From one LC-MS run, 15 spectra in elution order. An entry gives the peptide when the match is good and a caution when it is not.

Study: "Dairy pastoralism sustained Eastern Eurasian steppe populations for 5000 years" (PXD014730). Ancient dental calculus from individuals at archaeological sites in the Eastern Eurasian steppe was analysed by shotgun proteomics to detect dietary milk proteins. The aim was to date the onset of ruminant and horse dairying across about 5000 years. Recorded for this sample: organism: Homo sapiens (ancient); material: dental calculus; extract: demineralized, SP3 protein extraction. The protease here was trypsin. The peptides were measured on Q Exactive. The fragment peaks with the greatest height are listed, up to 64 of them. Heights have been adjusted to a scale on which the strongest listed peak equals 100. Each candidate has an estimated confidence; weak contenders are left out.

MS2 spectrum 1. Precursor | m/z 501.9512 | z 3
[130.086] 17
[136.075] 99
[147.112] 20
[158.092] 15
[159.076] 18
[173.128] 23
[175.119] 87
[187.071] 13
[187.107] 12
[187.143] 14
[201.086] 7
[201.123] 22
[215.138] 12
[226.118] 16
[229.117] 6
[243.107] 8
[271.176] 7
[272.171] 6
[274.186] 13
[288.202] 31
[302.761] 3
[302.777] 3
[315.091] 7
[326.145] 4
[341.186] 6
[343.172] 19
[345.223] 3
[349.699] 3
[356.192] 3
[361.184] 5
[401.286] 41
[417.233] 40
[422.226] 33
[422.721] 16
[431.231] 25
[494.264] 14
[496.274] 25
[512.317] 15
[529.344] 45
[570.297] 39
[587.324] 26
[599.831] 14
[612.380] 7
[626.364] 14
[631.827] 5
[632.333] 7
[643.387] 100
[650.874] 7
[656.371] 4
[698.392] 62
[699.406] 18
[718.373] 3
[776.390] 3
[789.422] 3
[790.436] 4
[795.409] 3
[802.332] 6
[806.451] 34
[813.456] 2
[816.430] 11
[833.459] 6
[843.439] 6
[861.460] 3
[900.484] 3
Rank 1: GERVNK[Methyl]YNQLLR [unlikely, 35%]; or GE[Methyl]RVNKYNQLLR [unlikely, 10%]; or GER[Methyl]VNKYNQLLR [unlikely, 10%]; or other [possible, 45%]
Precursor neutral mass: 1502.832 Da
Fragment matches under the best match:
* 136.075 = imm Y
* 158.092 = y(1)-NH3
* 159.076 = a(2)
* 175.119 = y(1)
* 187.071 = b(2)
* 243.107 = NQ internal
* 271.176 = y(2)-NH3
* 288.202 = y(2)
* 326.145 = b(3)-NH3
* 341.186 = b(6)-NH3(2+)
* 343.172 = b(3)
* 349.699 = b(6)(2+)
* 356.192 = NQL internal
* 401.286 = y(3)
* 422.226 = b(7)-H2O(2+)
* 422.721 = b(7)-NH3(2+)
* 431.231 = b(7)(2+)
* 496.274 = p-NH3(3+)
* 512.317 = y(4)-NH3
* 529.344 = y(4)
* 626.364 = y(5)-NH3
* 643.387 = y(5)
* 650.874 = y(10)-NH3(2+)
* 698.392 = b(6)
* 789.422 = y(6)-NH3
* 806.451 = y(6)
* 833.459 = a(7)
* 843.439 = b(7)-H2O
* 861.460 = b(7)

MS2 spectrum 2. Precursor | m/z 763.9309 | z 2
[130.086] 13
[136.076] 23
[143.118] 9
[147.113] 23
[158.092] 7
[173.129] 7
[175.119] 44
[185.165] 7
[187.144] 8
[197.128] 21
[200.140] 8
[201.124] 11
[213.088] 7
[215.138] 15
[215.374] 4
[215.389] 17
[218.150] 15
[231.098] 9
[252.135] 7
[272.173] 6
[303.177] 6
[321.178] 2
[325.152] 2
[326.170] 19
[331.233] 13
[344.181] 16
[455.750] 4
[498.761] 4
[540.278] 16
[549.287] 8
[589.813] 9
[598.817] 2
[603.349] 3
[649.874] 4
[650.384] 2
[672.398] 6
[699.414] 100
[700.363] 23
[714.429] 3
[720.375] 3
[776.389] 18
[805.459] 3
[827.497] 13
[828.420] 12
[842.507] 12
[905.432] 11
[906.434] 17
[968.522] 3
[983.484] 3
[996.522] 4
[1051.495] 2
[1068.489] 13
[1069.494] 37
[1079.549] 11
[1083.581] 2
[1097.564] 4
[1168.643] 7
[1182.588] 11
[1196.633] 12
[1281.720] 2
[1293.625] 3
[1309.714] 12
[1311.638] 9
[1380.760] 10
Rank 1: IN[Deamidated]RVTDGAPATVLAK [probable, 95%]
Mass error: +0.5 ppm; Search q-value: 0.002; Precursor neutral mass: 1525.847 Da
Fragment matches:
* 130.086 = y(1)-NH3
* 147.113 = y(1)
* 200.140 = y(2)-H2O
* 201.124 = a(2)
* 218.150 = y(2)
* 331.233 = y(3)
* 498.761 = b(10)(2+)
* 540.278 = b(11)-H2O(2+)
* 549.287 = b(11)(2+)
* 589.813 = b(12)-H2O(2+)
* 598.817 = b(12)(2+)
* 649.874 = y(13)(2+)
* 700.363 = b(6)
* 827.497 = y(9)
* 828.420 = b(8)
* 968.522 = a(10)
* 996.522 = b(10)
* 1079.549 = b(11)-H2O
* 1097.564 = b(11)
* 1196.633 = b(12)
* 1281.720 = y(13)-NH3
* 1309.714 = b(13)
* 1380.760 = b(14)

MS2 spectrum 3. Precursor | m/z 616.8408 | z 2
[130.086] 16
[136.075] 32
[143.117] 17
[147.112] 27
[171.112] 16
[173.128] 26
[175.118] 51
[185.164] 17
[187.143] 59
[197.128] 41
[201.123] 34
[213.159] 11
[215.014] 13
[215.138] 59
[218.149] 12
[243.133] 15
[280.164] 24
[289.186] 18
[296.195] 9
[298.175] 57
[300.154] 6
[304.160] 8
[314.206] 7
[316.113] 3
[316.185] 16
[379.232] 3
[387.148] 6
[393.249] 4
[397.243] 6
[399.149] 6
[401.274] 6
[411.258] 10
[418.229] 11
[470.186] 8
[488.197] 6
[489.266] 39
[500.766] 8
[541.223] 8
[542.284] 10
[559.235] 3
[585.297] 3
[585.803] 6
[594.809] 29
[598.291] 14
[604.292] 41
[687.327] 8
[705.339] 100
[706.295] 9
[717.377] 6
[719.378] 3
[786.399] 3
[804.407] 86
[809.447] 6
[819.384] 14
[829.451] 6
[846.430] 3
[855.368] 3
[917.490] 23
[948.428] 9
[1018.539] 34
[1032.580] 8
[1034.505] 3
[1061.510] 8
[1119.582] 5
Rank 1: no reliable match
Precursor neutral mass: 1231.667 Da

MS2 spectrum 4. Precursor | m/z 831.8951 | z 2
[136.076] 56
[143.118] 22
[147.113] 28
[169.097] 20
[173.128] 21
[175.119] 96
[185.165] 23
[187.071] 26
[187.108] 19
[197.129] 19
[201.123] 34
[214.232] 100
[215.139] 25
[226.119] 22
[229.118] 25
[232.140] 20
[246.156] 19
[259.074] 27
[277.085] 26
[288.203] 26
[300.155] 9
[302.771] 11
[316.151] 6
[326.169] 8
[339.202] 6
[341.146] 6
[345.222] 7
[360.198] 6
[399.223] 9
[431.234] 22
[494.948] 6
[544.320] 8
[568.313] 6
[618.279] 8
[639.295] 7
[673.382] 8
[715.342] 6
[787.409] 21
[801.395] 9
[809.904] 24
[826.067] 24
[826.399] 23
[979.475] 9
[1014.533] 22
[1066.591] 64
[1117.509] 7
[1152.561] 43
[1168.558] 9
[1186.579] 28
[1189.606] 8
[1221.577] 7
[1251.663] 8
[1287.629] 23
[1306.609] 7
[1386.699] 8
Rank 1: EM[Oxidation]VTGDNLDQLAQGR [confident, 99%]
Mass error: +4.7 ppm; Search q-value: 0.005; Precursor neutral mass: 1661.776 Da
Fragment matches:
* 175.119 = y(1)
* 232.140 = y(2)
* 259.074 = b(2)-H2O
* 277.085 = b(2)
* 360.198 = y(3)
* 431.234 = y(4)
* 544.320 = y(5)
* 787.409 = y(7)
* 1014.533 = y(9)
* 1186.579 = y(11)
* 1287.629 = y(12)
* 1386.699 = y(13)

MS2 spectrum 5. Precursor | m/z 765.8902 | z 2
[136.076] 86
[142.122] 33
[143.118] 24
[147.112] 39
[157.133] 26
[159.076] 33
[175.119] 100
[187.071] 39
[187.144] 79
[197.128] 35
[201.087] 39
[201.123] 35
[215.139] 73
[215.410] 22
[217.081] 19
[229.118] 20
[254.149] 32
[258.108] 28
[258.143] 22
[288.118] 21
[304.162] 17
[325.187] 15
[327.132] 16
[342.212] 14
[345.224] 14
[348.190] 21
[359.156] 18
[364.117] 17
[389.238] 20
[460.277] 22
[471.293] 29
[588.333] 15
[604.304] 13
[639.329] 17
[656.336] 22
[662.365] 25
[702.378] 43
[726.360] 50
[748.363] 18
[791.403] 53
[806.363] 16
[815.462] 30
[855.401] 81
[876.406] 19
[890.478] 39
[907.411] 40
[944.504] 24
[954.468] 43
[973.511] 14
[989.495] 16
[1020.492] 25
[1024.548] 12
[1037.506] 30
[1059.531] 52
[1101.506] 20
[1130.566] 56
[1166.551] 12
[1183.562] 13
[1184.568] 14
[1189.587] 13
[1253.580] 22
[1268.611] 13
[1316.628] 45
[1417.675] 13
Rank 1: ITGQ[Deamidated]ADELNQALEK [confident, 98%]
Mass error: +5.6 ppm; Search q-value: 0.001; Precursor neutral mass: 1529.766 Da
Fragment matches:
* 147.112 = y(1)
* 187.144 = a(2)
* 197.128 = b(2)-H2O
* 215.139 = b(2)
* 254.149 = b(3)-H2O
* 258.108 = GQ[Deamidated]A internal
* 258.143 = y(2)-H2O
* 288.118 = TGQ[Deamidated] internal
* 359.156 = TGQ[Deamidated]A internal
* 389.238 = y(3)
* 460.277 = y(4)
* 588.333 = y(5)
* 702.378 = y(6)
* 815.462 = y(7)
* 944.504 = y(8)
* 1059.531 = y(9)
* 1130.566 = y(10)
* 1316.628 = y(12)
* 1417.675 = y(13)

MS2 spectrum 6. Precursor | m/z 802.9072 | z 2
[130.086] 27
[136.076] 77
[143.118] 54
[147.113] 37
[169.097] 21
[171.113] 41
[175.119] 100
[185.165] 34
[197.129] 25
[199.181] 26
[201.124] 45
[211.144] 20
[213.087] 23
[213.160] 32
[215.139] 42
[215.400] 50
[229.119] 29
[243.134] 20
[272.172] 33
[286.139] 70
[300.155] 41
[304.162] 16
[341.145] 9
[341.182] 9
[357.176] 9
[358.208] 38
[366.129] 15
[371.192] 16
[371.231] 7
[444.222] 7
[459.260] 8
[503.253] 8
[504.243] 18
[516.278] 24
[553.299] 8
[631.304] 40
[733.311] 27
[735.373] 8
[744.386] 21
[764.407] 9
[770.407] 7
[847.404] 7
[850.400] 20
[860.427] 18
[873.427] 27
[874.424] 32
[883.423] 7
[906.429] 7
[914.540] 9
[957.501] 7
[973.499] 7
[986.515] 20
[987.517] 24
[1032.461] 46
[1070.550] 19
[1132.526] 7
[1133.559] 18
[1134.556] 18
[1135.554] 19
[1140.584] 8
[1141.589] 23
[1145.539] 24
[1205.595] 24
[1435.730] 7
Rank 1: LVVM[Oxidation]IGEIGGDAEER at M+1 [confident, 99%]
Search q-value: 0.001; Precursor neutral mass: 1603.800 Da (M+1 peak)
Fragment matches:
* 175.119 = y(1)
* 185.165 = a(2)
* 213.160 = b(2)
* 304.162 = y(2)
* 459.260 = b(4)
* 504.243 = y(4)
* 733.311 = y(7)
* 770.407 = p-CH4SO(2+)
* 1032.461 = y(10)
* 1145.539 = y(11)

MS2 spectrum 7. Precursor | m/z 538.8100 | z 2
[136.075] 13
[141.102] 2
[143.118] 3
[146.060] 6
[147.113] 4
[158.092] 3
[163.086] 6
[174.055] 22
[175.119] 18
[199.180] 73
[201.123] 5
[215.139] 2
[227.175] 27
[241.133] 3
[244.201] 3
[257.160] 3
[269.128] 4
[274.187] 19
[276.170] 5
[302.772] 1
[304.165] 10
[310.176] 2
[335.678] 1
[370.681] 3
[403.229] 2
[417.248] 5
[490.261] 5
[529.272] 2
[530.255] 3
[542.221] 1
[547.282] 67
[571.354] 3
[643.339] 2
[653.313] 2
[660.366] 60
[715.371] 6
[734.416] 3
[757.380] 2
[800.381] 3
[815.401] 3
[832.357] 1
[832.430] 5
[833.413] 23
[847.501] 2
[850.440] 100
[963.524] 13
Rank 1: IIW[Trp->Kynurenin]LGSEVR [probable, 90%]
Mass error: +2.6 ppm; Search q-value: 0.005; Precursor neutral mass: 1075.605 Da
Fragment matches:
* 158.092 = y(1)-NH3
* 175.119 = y(1)
* 199.180 = a(2)
* 227.175 = b(2)
* 257.160 = y(2)-NH3
* 274.187 = y(2)
* 276.170 = IW[Trp->Kynurenin]-CO internal
* 304.165 = IW[Trp->Kynurenin] internal
* 403.229 = y(3)
* 417.248 = b(3)
* 490.261 = y(4)
* 529.272 = y(5)-H2O
* 530.255 = y(5)-NH3
* 547.282 = y(5)
* 643.339 = y(6)-NH3
* 660.366 = y(6)
* 832.430 = y(7)-H2O
* 833.413 = y(7)-NH3
* 850.440 = y(7)
* 963.524 = y(8)

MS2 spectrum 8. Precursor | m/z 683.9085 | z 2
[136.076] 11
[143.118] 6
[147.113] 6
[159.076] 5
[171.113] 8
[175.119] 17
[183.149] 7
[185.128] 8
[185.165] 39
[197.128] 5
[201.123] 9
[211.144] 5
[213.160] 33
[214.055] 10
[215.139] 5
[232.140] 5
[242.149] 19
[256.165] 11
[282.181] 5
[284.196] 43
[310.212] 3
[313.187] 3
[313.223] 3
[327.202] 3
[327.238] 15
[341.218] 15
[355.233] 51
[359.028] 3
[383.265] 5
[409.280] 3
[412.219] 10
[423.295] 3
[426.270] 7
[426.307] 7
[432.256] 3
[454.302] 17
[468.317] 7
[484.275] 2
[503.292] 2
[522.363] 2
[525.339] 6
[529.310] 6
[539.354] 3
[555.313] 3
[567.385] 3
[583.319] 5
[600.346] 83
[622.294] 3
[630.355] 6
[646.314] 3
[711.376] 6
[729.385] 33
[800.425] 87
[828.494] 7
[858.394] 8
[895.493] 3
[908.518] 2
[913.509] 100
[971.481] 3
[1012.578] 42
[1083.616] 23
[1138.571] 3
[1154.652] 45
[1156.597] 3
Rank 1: none found
Precursor neutral mass: 1365.802 Da

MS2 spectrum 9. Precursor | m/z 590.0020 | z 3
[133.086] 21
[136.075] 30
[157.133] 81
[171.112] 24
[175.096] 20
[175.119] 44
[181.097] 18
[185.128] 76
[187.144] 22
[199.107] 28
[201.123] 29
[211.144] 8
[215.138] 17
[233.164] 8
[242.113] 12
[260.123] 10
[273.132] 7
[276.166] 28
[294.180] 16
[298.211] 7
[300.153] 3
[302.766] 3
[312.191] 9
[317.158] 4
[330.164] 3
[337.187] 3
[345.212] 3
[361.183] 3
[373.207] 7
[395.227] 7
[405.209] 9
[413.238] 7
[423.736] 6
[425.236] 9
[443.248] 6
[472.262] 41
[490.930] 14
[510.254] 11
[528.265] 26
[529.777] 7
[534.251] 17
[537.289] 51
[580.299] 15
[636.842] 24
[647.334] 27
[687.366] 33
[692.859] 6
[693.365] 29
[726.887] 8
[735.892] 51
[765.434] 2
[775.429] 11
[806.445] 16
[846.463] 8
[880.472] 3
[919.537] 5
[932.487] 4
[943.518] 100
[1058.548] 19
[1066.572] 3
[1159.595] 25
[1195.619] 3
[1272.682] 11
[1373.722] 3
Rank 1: none found
Precursor neutral mass: 1766.984 Da

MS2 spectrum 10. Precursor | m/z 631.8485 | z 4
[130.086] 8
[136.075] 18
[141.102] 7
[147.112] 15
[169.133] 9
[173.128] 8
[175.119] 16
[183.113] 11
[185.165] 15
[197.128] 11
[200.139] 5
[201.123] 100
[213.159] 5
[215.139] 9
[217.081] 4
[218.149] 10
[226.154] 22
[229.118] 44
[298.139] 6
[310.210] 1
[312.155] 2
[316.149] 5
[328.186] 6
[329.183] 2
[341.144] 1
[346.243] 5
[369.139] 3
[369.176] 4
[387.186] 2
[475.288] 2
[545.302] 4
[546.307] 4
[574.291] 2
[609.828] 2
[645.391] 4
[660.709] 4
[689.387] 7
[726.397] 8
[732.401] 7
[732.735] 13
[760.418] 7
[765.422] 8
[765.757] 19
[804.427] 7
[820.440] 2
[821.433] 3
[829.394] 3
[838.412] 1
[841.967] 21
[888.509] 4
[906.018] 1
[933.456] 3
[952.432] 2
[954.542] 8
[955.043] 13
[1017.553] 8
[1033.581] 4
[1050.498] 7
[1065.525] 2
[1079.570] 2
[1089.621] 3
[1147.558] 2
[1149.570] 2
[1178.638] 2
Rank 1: DLVESAPKPVLEQVEKDVAEKAK at M+2 [confident, 99%]
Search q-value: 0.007; Precursor neutral mass: 2523.365 Da (M+2 peak)
Fragment matches:
* 130.086 = y(1)-NH3
* 147.112 = y(1)
* 169.133 = PV-CO internal
* 185.165 = LV-CO internal
* 197.128 = PV internal
* 200.139 = y(2)-H2O
* 201.123 = a(2)
* 213.159 = LV internal
* 217.081 = ES internal
* 218.149 = y(2)
* 226.154 = PK internal
* 229.118 = b(2)
* 298.139 = VES-H2O internal
* 310.210 = PVL internal
* 316.149 = VES internal
* 328.186 = b(3)
* 329.183 = AEK internal
* 346.243 = y(3)
* 387.186 = VESA internal
* 475.288 = y(4)
* 645.391 = y(6)
* 689.387 = y(19)(3+)
* 732.401 = y(20)(3+)
* 732.735 = y(20)(3+) M+1
* 760.418 = y(7)
* 765.422 = y(21)(3+)
* 765.757 = y(21)(3+) M+1
* 841.967 = y(15)(2+)
* 888.509 = y(8)
* 906.018 = y(16)(2+)
* 954.542 = y(17)(2+)
* 955.043 = y(17)(2+) M+1
* 1017.553 = y(9)
* 1033.581 = y(19)(2+)

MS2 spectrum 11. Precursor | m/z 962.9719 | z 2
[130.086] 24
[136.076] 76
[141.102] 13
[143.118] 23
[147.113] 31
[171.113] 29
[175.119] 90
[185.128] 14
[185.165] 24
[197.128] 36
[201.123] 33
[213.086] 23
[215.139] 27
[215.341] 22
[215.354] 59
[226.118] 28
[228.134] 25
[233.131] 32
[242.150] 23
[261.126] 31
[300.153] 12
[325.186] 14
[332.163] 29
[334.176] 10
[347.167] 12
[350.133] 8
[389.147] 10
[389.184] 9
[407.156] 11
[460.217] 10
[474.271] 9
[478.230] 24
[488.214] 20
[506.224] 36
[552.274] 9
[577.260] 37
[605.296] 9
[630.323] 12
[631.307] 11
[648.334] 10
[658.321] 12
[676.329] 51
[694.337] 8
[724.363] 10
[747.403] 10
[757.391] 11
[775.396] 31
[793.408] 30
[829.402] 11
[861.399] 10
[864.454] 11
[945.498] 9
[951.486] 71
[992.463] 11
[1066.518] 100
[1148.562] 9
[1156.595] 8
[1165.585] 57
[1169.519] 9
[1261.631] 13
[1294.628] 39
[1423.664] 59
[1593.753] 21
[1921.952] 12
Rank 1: M[Oxidation]LAGLEEVN[Deamidated]SGSIFIGDR [confident, 99%]
Mass error: +2.3 ppm; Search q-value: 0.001; Precursor neutral mass: 1923.929 Da
Fragment matches:
* 175.119 = y(1)
* 197.128 = b(2)-CH4SO
* 233.131 = a(2)
* 242.150 = LAG internal
* 261.126 = b(2)
* 300.153 = GLE internal
* 325.186 = b(4)-CH4SO
* 332.163 = b(3)
* 347.167 = y(3)
* 389.184 = b(4)
* 631.307 = b(6)
* 864.454 = y(8)
* 951.486 = y(9)
* 1066.518 = y(10)
* 1148.562 = y(11)-NH3
* 1165.585 = y(11)
* 1294.628 = y(12)
* 1423.664 = y(13)

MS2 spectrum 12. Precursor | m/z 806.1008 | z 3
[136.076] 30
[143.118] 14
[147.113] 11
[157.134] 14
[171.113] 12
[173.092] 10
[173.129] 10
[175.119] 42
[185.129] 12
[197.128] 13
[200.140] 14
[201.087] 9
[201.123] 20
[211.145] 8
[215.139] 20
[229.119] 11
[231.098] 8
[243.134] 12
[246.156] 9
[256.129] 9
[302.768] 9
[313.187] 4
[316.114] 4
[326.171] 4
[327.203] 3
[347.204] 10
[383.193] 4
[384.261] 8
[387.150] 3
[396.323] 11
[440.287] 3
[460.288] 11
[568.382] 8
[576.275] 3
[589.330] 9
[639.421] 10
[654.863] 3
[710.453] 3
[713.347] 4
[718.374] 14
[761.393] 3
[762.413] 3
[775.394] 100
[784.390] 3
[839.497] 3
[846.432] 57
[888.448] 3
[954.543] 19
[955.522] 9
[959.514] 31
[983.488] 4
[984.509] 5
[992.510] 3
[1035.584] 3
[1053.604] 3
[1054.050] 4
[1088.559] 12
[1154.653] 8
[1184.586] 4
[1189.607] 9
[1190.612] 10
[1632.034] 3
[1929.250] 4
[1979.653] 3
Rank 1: AKLAALAAEDVTATELAGEEITAR at M+2 [confident, 99%]
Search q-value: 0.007; Precursor neutral mass: 2415.281 Da (M+2 peak)
Fragment matches:
* 157.134 = LA-CO internal
* 173.092 = TA internal
* 173.129 = VT-CO internal
* 175.119 = y(1)
* 185.129 = LA internal
* 197.128 = IT-H2O internal
* 200.140 = b(2)
* 201.087 = AE internal
* 201.123 = VT internal
* 215.139 = IT internal
* 231.098 = TE internal
* 243.134 = EL internal
* 246.156 = y(2)
* 316.114 = AED internal
* 327.203 = AALA internal
* 347.204 = y(3)
* 384.261 = b(4)
* 387.150 = AAED internal
* 460.288 = y(4)
* 568.382 = b(6)
* 589.330 = y(5)
* 639.421 = b(7)
* 654.863 = b(14)-H2O(2+)
* 710.453 = b(8)
* 718.374 = y(6)
* 775.394 = y(7)
* 839.497 = b(9)
* 846.432 = y(8)
* 959.514 = y(9)
* 1035.584 = b(11)-H2O
* 1053.604 = b(11)
* 1088.559 = y(10)
* 1154.653 = b(12)
* 1189.607 = y(11)
* 1190.612 = y(11) M+1

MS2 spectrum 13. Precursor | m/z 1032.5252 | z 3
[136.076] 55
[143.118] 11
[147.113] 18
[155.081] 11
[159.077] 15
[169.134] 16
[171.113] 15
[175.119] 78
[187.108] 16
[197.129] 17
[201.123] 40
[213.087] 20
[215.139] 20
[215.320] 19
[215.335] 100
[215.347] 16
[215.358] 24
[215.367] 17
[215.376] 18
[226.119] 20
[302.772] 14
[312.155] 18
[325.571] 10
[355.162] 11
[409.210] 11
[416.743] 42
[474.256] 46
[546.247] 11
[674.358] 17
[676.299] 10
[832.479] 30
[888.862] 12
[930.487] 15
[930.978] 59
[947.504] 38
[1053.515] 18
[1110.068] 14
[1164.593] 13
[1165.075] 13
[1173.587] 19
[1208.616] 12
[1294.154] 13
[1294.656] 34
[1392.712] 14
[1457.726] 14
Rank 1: VPDPVLQ[Deamidated]QLEDPTSLDVSVN[Deamidated]DAFRPVSR [possible, 55%]; or VPDPVLQQLEDPTSLDVSVN[Deamidated]DAFRPVSR at M+1 [unlikely, 25%]; or other [unlikely, 20%]
Precursor neutral mass: 3094.554 Da
Fragment matches under the best match:
* 169.134 = a(2)
* 175.119 = y(1)
* 187.108 = VS internal
* 197.129 = b(2)
* 201.123 = SL internal
* 213.087 = PD internal
* 312.155 = b(3)
* 409.210 = b(4)
* 416.743 = y(7)(2+)
* 474.256 = y(8)(2+)
* 674.358 = y(12)(2+)
* 832.479 = y(7)
* 930.487 = y(8)-NH3
* 930.978 = y(17)(2+)
* 947.504 = y(8)
* 1165.075 = y(21)-NH3(2+)
* 1173.587 = y(21)(2+)
* 1294.656 = y(23)(2+)
* 1392.712 = y(25)(2+)

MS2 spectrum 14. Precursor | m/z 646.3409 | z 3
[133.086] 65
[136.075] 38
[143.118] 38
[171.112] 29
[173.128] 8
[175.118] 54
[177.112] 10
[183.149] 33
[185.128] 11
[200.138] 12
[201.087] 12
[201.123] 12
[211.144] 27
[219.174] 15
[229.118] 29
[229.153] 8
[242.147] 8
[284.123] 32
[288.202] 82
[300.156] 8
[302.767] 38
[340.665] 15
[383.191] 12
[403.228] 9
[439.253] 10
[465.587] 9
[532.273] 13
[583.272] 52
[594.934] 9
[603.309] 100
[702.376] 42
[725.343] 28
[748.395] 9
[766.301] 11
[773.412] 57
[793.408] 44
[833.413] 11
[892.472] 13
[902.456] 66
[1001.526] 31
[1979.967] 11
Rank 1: AAPGEVAEPLVEAVAEDLR at M+1 [confident, 99%]
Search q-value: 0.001; Precursor neutral mass: 1936.001 Da (M+1 peak)
Fragment matches:
* 143.118 = VA-CO internal
* 171.112 = VA internal
* 175.118 = y(1)
* 183.149 = PL-CO internal
* 201.087 = AE internal
* 201.123 = EV-CO internal
* 211.144 = PL internal
* 229.118 = EV internal
* 242.147 = AVA internal
* 284.123 = PGE internal
* 288.202 = y(2)
* 300.156 = EVA internal
* 383.191 = PGEV internal
* 403.228 = y(3)
* 439.253 = EPLV internal
* 532.273 = y(4)
* 583.272 = PGEVAE internal
* 603.309 = y(5)
* 702.376 = y(6)
* 725.343 = b(8)
* 773.412 = y(7)
* 902.456 = y(8)
* 1001.526 = y(9)

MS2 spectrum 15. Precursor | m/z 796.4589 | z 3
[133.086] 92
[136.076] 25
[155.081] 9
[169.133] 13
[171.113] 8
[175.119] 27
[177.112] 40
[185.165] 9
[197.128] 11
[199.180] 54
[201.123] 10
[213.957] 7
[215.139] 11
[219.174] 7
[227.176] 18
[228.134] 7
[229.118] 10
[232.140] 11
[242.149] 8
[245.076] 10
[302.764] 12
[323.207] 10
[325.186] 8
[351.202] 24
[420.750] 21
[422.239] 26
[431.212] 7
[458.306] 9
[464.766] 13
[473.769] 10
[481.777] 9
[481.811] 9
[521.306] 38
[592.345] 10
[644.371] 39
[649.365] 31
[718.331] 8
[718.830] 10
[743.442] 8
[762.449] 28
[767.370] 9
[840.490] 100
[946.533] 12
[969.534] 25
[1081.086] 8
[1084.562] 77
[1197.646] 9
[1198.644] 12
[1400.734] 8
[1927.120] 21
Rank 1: IIPGPVAVAGITTIN[Deamidated]EPVGELLGR [probable, 90%]
Mass error: +3.2 ppm; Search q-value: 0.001; Precursor neutral mass: 2386.355 Da
Fragment matches:
* 155.081 = PG internal
* 169.133 = PV-CO internal
* 171.113 = VA internal
* 175.119 = y(1)
* 197.128 = PV internal
* 199.180 = a(2)
* 201.123 = IN[Deamidated]-CO internal
* 215.139 = IT internal
* 227.176 = b(2)
* 228.134 = VAG internal
* 229.118 = IN[Deamidated] internal
* 232.140 = y(2)
* 242.149 = AVA internal
* 245.076 = N[Deamidated]E internal
* 325.186 = GPVA internal
* 351.202 = PGPV internal
* 420.750 = y(8)(2+)
* 422.239 = PGPVA internal
* 431.212 = TTIN[Deamidated] internal
* 458.306 = y(4)
* 521.306 = PGPVAV internal
* 644.371 = y(6)
* 743.442 = y(7)
* 840.490 = y(8)
* 946.533 = y(19)-H2O(2+)
* 969.534 = y(9)
* 1081.086 = y(22)(2+)
* 1084.562 = y(10)
* 1197.646 = y(11)
* 1198.644 = y(11) M+1